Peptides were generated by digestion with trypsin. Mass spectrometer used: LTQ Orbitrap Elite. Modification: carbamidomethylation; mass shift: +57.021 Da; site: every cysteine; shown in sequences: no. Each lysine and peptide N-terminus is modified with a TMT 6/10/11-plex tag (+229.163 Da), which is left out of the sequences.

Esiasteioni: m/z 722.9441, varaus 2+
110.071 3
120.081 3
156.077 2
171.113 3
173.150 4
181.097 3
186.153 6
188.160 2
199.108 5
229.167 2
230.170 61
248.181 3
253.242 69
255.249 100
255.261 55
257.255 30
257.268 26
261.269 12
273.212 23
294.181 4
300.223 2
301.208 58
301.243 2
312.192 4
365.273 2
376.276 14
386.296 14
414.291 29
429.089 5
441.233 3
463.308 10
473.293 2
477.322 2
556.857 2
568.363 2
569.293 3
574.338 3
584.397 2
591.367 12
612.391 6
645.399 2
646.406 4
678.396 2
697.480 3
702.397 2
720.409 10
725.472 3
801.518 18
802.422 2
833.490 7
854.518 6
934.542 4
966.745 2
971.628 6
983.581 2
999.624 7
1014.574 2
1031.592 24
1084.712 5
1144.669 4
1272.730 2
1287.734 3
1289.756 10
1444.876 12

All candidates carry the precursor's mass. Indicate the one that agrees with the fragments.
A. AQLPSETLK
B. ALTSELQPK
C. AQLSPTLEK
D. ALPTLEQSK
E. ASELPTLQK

D fits best. Compare the matched b and y ions: 3 for A, 5 for B, 3 for C, 13 for D and 3 for E.

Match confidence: 99%
What each peak is:
intact tag 230.170
a_1 273.212
internal LPT-H2O 294.181
b_1 301.208
internal LPT 312.192
y_1 376.276
a_2 386.296
b_2 414.291
internal PTLE 441.233
y_2 463.308
internal PTLEQ 569.293
y_3-NH3 574.338
a_4 584.397
y_3 591.367
b_4 612.391
a_5 697.480
y_4-H2O 702.397
y_4 720.409
b_5 725.472
y_5 833.490
b_6 854.518
y_6 934.542
y_7-NH3 1014.574
y_7 1031.592
y_8 1144.669
precursor 1444.876